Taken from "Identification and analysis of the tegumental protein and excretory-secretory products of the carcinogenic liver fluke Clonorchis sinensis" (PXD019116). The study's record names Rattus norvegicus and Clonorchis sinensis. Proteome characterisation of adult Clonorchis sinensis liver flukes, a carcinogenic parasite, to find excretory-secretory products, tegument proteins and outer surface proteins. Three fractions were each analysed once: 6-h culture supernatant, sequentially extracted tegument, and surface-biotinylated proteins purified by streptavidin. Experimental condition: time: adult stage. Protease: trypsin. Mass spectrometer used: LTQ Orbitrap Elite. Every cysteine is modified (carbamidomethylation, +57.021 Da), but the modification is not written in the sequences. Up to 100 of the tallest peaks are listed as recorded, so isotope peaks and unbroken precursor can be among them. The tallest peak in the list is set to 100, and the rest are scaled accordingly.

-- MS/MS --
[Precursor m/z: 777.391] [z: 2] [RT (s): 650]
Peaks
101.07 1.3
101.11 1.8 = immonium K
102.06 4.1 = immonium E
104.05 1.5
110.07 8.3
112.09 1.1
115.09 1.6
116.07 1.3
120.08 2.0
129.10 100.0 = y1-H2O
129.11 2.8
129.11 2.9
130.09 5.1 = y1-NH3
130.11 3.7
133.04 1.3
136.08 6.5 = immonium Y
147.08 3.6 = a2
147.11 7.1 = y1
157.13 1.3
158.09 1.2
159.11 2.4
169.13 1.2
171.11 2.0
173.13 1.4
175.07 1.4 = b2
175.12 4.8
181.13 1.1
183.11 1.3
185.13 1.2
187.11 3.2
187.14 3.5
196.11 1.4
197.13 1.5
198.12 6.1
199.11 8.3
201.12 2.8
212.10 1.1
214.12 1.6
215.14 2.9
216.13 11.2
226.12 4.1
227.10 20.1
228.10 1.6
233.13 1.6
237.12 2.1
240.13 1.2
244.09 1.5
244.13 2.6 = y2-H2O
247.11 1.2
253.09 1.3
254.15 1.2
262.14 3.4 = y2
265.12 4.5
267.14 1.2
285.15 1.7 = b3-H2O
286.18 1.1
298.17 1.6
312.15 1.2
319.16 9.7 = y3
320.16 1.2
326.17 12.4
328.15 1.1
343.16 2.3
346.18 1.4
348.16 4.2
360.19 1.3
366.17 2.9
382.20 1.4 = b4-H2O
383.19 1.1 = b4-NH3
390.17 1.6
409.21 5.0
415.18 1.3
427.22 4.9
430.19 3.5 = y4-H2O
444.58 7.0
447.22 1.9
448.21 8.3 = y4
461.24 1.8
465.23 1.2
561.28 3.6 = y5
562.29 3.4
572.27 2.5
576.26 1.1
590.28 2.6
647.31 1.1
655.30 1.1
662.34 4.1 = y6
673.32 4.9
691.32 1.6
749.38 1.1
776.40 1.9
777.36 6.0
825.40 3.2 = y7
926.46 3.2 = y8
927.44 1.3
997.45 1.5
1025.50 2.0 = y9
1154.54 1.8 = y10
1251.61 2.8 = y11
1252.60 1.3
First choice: SSKPEVTYTIEGDK, probability 99%
Chemical formula: C67H108N16O26; Matched intensity: 46%; Bond coverage: 12 of 13; Organism: Clonorchis sinensis; Measured neutral mass: 1552.767 Da; Order not fixed by the main ion series: none